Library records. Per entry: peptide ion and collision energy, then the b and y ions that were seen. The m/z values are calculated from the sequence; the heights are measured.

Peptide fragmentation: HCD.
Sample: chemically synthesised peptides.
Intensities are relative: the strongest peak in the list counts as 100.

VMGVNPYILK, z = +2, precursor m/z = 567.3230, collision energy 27
147.113	4	y1
231.116	34	b2
260.197	6	y2
288.138	20	b3
317.202	1	y5++
373.281	3	y3
387.206	5	b4
423.758	1	y7++
452.269	1	y8++
501.249	2	b5
517.789	17	y9++
536.344	1	y4
598.302	1	b6
633.397	18	y5
747.440	27	y6
761.365	1	b7
846.508	6	y7
874.449	1	b8
903.530	100	y8
987.533	1	b9
1034.570	15	y9

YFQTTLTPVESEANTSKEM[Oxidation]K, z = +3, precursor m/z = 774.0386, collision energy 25
147.113	3	y1
212.099	6	y3++
294.148	6	y2
311.139	62	b2
423.191	4	y3
439.198	40	b3
462.726	2	y8++
540.245	15	b4
551.286	2	y4
570.764	2	y10++
635.285	4	y11++
638.318	4	y5
641.293	5	b5
684.819	1	y12++
733.346	100	y13++
739.365	3	y6
754.377	4	b6
783.869	75	y14++
840.411	51	y15++
853.408	5	y7
855.425	4	b7
890.935	57	y16++
924.445	7	y8
941.459	95	y17++
1005.488	52	y18++
1053.488	2	y9
1079.023	4	y19++
1140.520	5	y10
1269.563	4	y11
1465.684	13	y13
1566.732	2	y14

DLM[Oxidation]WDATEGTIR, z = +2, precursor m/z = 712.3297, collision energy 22
175.119	9	y1
229.118	9	b2
288.203	6	y2
376.154	65	b3
389.251	5	y3
446.272	20	y4
562.233	11	b4
575.315	17	y5
598.274	100	y10++
654.816	7	y11++
676.362	29	y6
677.260	13	b5
747.400	35	y7
849.345	6	b7
862.427	63	y8
978.387	3	b8
1035.409	2	b9
1048.506	99	y9
1136.456	2	b10
1195.541	9	y10